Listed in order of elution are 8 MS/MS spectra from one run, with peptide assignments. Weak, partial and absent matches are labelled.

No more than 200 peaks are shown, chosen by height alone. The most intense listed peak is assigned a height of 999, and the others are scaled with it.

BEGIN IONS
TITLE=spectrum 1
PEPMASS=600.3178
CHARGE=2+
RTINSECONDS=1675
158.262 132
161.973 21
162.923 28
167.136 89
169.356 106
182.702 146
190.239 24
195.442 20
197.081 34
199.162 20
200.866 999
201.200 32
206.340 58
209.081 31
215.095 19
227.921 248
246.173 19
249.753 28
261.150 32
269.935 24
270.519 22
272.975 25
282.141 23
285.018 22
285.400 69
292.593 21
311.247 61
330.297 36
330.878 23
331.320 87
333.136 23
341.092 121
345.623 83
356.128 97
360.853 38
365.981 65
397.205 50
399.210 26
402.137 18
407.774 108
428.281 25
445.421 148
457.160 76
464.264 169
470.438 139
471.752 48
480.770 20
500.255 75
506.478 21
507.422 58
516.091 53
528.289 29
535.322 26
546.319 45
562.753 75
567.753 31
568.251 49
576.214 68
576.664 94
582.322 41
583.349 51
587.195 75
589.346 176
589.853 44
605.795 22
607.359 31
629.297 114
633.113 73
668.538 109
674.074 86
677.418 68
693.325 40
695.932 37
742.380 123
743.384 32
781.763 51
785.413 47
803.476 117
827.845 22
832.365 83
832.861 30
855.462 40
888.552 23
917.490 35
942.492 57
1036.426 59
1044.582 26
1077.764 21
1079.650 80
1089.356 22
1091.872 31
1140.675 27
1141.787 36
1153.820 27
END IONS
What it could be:
#1 SGISLLETSHR 90%
Modifications: none
Calculated mass: 1198.6306 Da
Ion assignments:
399.210  y3
471.752  y8(2+)
500.255  y4
528.289  y9(2+)
629.297  y5
742.380  y6
743.384  y6 isotope
855.462  y7
942.492  y8

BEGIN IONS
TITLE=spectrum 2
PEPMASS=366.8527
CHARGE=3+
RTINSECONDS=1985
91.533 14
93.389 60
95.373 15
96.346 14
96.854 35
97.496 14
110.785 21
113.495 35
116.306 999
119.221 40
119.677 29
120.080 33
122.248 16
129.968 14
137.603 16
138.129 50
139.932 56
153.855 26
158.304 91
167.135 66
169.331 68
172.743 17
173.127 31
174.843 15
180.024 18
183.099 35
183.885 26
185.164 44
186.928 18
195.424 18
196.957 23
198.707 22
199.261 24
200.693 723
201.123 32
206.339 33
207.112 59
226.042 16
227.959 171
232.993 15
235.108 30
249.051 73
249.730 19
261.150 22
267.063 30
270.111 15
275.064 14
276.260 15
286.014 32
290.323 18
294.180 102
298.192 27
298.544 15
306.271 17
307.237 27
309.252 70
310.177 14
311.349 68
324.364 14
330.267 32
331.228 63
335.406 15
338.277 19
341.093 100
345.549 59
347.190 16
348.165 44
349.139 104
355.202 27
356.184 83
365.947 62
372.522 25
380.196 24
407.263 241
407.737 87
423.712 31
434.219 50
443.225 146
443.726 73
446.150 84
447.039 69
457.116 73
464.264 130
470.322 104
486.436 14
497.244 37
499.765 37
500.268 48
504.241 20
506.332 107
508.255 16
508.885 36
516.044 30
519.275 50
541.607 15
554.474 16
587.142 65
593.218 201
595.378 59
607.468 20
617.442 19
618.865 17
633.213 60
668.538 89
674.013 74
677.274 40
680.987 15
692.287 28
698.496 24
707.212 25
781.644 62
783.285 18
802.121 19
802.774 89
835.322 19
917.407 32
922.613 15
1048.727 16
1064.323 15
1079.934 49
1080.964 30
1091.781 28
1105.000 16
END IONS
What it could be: none found

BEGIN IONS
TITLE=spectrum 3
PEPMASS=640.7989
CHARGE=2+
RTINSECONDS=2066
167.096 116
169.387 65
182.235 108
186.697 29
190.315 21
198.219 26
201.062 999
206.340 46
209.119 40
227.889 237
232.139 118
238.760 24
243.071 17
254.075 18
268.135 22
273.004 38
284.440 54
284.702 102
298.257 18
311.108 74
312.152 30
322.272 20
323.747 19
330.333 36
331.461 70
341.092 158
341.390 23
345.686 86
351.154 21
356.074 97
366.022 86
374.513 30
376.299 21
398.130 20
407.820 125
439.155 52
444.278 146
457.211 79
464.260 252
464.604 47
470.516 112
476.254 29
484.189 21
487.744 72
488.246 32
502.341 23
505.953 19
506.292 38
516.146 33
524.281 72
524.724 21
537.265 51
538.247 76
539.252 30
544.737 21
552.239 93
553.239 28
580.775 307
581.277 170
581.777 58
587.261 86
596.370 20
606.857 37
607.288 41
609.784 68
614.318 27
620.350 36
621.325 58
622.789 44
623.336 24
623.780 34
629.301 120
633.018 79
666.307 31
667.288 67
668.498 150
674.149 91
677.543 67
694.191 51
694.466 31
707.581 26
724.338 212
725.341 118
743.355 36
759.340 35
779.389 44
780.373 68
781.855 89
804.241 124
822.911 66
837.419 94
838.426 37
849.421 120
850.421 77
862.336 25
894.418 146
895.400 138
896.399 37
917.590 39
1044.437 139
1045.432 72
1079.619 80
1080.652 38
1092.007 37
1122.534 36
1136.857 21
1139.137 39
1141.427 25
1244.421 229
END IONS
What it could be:
#1 GTN(deam)INLEFEN(deam)K 20%
#2 GTNIN(deam)LEFEN(deam)K 5%
Ion assignments (top candidate):
538.247  y4
539.252  y4 isotope
614.318  b6
667.288  y5
743.355  b7
780.373  y6
894.418  y7
1122.534  y9

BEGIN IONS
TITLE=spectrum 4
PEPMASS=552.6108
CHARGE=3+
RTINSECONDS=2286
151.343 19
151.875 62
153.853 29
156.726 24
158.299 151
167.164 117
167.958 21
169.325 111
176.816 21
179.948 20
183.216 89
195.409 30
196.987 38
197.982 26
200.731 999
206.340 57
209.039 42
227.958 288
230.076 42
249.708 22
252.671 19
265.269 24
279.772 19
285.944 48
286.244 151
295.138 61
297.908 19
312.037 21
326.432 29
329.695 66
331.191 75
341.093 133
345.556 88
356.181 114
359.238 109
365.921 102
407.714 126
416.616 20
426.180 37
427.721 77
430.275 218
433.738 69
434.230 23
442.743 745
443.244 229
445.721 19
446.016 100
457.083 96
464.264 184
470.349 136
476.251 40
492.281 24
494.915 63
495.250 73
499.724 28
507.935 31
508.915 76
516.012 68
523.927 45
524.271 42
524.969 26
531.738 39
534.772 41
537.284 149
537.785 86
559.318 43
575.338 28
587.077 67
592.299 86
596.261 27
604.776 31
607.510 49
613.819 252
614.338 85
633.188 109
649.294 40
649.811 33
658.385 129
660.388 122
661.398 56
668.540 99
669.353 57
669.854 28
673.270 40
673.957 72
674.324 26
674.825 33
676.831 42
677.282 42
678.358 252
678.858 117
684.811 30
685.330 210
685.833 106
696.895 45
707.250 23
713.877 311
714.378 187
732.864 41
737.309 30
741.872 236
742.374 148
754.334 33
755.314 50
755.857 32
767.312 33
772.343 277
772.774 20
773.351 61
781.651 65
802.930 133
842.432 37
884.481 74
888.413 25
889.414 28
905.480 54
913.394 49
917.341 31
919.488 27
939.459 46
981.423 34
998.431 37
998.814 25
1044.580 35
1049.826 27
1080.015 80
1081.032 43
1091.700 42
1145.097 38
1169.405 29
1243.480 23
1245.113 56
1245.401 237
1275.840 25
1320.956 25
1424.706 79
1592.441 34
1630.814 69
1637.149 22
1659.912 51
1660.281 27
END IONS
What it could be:
#1 NN(deam)AEDKVPEVEAALR 55%
#2 N(deam)NAEDKVPEVEAALR 45%
Ion assignments (top candidate):
230.076  b2
329.695  y6(2+)
359.238  y3
430.275  y4
433.738  y8-H2O(2+)
434.230  y8-NH3(2+)
442.743  y8(2+)
443.244  y8(2+) isotope
476.251  y13(3+)
492.281  y9(2+)
499.724  b9(2+)
559.318  y5
604.776  b11-H2O(2+)
649.294  b12(2+)
658.385  y6
669.353  y12-H2O(2+)
669.854  y12-H2O(2+) isotope
673.270  b6
678.358  y12(2+)
678.858  y12(2+) isotope
684.811  b13(2+)
713.877  y13(2+)
714.378  y13(2+) isotope
754.334  b7-H2O
755.314  b7-NH3
772.343  b7
773.351  b7 isotope
884.481  y8
981.423  b9-NH3
998.431  b9

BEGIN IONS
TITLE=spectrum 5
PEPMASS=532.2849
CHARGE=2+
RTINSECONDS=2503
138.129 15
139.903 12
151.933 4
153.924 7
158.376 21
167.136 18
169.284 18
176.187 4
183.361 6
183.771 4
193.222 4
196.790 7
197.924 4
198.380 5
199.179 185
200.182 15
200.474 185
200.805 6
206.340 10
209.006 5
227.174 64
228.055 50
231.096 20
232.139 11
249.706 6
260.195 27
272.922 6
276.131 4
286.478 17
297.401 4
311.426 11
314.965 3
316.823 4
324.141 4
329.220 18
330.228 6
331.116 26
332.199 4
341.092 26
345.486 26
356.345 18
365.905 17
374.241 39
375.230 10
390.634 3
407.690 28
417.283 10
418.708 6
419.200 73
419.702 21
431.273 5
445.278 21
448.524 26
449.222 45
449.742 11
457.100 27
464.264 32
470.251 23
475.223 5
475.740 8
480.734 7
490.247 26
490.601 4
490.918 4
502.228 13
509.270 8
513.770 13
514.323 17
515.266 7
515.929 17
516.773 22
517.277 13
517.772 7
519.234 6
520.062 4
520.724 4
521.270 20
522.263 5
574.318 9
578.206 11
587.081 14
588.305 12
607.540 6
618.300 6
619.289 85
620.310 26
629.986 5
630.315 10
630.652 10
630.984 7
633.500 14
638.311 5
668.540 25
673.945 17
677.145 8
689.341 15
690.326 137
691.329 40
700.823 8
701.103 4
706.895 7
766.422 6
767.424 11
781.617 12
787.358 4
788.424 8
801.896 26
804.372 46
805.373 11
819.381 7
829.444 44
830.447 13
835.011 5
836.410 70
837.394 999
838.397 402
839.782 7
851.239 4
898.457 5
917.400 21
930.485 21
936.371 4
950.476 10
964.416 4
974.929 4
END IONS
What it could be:
#1 LIFAEN(deam)N(deam)IK 99%
Modifications: deamidation on N6 and deamidation on N7
Calculated mass: 1062.5597 Da
Ion assignments:
199.179  a2
200.182  a2 isotope
227.174  b2
260.195  y2
374.241  b3
417.283  a4
419.200  y7(2+)
419.702  y7(2+) isotope
445.278  b4
475.740  y8(2+)
490.247  y4
574.318  b5
619.289  y5
689.341  b6
690.326  y6
691.329  y6 isotope
804.372  b7
805.373  b7 isotope
819.381  y7-H2O
837.394  y7
838.397  y7 isotope
950.476  y8

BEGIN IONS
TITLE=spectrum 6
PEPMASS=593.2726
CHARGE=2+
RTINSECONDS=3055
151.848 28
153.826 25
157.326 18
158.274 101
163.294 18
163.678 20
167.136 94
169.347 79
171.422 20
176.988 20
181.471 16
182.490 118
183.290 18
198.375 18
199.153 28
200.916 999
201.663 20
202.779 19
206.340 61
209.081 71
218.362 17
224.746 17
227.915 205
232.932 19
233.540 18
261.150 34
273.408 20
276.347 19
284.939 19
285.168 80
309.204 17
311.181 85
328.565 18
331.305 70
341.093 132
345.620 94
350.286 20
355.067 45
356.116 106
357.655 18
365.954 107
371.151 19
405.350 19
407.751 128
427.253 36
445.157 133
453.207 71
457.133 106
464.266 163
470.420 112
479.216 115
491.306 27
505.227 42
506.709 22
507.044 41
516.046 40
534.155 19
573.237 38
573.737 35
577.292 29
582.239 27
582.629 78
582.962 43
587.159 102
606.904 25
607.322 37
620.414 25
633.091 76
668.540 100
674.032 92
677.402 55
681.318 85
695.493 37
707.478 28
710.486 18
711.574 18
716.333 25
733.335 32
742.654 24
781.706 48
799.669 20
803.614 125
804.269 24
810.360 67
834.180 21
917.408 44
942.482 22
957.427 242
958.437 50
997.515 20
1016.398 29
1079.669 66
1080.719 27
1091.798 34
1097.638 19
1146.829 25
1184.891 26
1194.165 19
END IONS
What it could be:
#1 DIFQ(deam)DIYDR 35%
Ion assignments:
453.207  y3
479.216  y7(2+)
505.227  b4
681.318  y5
733.335  b6
810.360  y6
957.427  y7
958.437  y7 isotope

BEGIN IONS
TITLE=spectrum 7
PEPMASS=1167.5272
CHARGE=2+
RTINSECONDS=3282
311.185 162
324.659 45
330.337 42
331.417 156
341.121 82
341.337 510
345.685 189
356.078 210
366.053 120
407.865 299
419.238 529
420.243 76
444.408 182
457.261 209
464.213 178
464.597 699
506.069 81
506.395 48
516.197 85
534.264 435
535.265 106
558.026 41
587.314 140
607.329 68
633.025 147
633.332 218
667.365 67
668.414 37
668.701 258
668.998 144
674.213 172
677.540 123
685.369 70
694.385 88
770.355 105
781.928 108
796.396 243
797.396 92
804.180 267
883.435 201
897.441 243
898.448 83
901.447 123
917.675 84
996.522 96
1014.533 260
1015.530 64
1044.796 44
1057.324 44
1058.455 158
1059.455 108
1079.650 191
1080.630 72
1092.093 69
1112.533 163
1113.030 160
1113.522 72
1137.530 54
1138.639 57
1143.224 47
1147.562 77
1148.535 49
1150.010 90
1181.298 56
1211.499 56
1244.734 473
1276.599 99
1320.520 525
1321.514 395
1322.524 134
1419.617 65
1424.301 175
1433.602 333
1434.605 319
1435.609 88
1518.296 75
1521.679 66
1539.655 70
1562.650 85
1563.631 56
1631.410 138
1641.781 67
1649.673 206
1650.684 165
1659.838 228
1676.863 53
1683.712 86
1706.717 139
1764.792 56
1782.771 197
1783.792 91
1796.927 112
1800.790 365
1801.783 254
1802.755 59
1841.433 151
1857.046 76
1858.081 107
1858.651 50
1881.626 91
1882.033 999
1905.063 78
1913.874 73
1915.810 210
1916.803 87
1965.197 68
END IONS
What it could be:
#1 LLSEQ[+0.9840]LSQ[+0.9840]LC[+58.0055]TC[+58.0055]TYVDPFR 85%
Ion assignments:
419.238  y3
420.243  y3 isotope
534.264  y4
535.265  y4 isotope
633.332  y5
667.365  b6-H2O
685.369  b6
796.396  y6
797.396  y6 isotope
883.435  b8-H2O
897.441  y7
898.448  y7 isotope
901.447  b8
996.522  b9-H2O
1014.533  b9
1015.530  b9 isotope
1058.455  y8
1059.455  y8 isotope
1276.599  b11
1320.520  y10
1321.514  y10 isotope
1322.524  y10 2nd isotope
1433.602  y11
1434.605  y11 isotope
1435.609  y11 2nd isotope
1562.650  y12
1649.673  y13
1650.684  y13 isotope
1683.712  b14-H2O
1782.771  b15-H2O
1800.790  b15
1801.783  b15 isotope
1915.810  b16
1916.803  b16 isotope

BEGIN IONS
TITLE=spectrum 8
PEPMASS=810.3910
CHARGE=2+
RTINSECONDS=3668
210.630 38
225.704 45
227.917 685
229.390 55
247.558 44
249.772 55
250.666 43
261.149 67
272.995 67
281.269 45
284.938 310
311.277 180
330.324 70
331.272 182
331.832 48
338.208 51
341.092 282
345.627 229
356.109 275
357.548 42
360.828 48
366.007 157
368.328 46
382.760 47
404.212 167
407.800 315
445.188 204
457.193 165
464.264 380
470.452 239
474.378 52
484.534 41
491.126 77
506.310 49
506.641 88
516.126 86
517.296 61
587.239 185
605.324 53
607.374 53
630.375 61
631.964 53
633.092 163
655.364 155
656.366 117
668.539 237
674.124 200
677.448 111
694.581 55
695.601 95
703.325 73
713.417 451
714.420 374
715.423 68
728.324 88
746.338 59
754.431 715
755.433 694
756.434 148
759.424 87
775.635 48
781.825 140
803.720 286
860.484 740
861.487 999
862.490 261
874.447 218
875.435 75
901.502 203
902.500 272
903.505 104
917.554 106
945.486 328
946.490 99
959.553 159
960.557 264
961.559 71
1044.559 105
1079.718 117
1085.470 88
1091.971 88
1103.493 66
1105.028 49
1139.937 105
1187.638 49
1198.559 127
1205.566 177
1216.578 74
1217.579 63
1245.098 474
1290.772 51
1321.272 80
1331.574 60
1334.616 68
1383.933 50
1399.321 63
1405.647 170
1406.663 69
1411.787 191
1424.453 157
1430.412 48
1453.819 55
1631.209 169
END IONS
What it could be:
#1 TIAEC[+58.0055]VADELIN[+0.9840]AAK 80%
Ion assignments:
404.212  y4
517.296  y5
630.375  y6
703.325  y13(2+)
728.324  b7-H2O
746.338  b7
759.424  y7
874.447  y8
945.486  y9
946.490  y9 isotope
1044.559  y10
1085.470  b10-H2O
1103.493  b10
1198.559  b11-H2O
1205.566  y11
1216.578  b11
1217.579  b11 isotope
1334.616  y12
1405.647  y13

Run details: Sample from Bombyx mori. Protease: trypsin. Mass spectrometer: LTQ Orbitrap.